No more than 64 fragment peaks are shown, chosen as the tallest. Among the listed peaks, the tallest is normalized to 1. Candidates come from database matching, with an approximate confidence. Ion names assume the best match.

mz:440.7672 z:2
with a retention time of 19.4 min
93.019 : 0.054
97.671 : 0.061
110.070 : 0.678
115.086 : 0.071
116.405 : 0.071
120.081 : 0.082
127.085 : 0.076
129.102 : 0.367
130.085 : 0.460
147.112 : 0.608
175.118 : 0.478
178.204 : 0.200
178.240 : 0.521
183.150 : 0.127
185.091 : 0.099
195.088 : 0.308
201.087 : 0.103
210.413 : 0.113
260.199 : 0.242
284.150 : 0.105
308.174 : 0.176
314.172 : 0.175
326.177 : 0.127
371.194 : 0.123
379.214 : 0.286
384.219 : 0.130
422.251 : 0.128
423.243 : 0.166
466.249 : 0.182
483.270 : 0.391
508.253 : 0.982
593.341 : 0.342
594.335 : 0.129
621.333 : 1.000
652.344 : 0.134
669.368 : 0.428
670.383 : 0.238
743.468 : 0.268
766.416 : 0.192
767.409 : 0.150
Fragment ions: y1 +K = 147.11 | y2 +I = 260.20 | y7 = 743.47 | b2 +HG = 195.09 | b3 +I = 308.17 | b4 +A = 379.21 | b5 +E = 508.25 | b6 +I = 621.33 | y1-18 = 129.10 | y1-17 = 130.09 | a6 = 593.34 | int AE = 201.09 | int IAE = 314.17 | int GIAE = 371.19 | Imm-H = 110.07
Likeliest peptide: HGIAEIIK [very strong]
Formula: C40H69N11O11
Calculated mass: 879.5178 Da
Error: +2.3 ppm
Backbone bonds with an ion: 7 of 7
Precursor neutral mass: 879.520 Da
Order not fixed by the main ion series: none

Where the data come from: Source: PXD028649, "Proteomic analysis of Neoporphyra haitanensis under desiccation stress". Derived from Pyropia haitanensis. Freeze-dried thalli lysed in SDT buffer, acetone-precipitated, trypsin-digested, desalted; peptides fractionated and analysed by nano-LC (Easy-nLC 1200, PepMap C18) MS/MS on an Orbitrap Fusion Lumos; label-free quantification. Sample details: material: thalli; treatment: desiccation to 5% relative water content. Proteolysis: trypsin. How were the spectra acquired? On Orbitrap Fusion Lumos, using HCD.